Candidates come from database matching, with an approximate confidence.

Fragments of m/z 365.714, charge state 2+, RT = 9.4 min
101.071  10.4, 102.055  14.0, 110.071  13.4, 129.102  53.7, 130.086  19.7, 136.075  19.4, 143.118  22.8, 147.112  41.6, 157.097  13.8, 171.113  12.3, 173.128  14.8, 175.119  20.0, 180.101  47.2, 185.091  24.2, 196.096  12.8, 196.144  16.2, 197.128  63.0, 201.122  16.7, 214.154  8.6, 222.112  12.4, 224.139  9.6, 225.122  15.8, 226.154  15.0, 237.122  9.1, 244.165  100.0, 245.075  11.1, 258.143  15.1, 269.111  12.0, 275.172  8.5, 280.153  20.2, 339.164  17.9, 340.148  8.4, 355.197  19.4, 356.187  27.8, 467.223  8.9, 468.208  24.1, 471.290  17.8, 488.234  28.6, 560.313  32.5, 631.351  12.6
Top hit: VASIQGR (about even, 45%)
Identified fragments:
- 101.07: imm. Q
- 143.12: a2
- 171.11: b2
- 175.12: y1
- 258.14: b3
- 560.31: y5
- 631.35: y6

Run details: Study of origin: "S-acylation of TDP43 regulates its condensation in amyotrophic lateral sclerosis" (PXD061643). The sample comes from Homo sapiens. Sample conditions: strain: SH-SY5Y; material: cells; genotype: TurboID-TDP43 wild type; extract: streptavidin pull-down. Enzymatic digestion was performed using trypsin. The measurements used Q Exactive as the mass spectrometer and HCD for fragmentation.